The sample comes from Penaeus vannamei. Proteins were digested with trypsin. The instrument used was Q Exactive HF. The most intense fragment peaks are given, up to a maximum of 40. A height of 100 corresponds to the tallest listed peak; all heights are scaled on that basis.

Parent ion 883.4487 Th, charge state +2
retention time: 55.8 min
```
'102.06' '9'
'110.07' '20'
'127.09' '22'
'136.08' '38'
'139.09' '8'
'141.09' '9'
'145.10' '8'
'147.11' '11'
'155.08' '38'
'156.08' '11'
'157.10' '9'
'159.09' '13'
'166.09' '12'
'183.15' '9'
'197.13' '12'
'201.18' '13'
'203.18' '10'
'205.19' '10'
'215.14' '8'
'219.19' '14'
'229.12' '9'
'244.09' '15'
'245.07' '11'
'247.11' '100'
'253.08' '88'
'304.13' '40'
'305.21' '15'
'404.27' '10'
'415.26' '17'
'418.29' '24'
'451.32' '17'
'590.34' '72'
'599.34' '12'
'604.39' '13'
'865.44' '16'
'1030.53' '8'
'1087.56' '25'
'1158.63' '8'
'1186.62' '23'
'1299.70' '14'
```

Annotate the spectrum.
y2 (247.11), y3 (304.13), b1 (418.29), b3 (590.34), b7 (1030.53), b8 (1087.56), b9 (1186.62), b10 (1299.70), a9 (1158.63), internal-GP-28 (127.09), internal-GP (155.08), internal-GV (157.10), internal-LD (229.12), imm. Y (136.08)

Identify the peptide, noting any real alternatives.
  (+304.21)-LGDPLDDGVLYGPM (very high)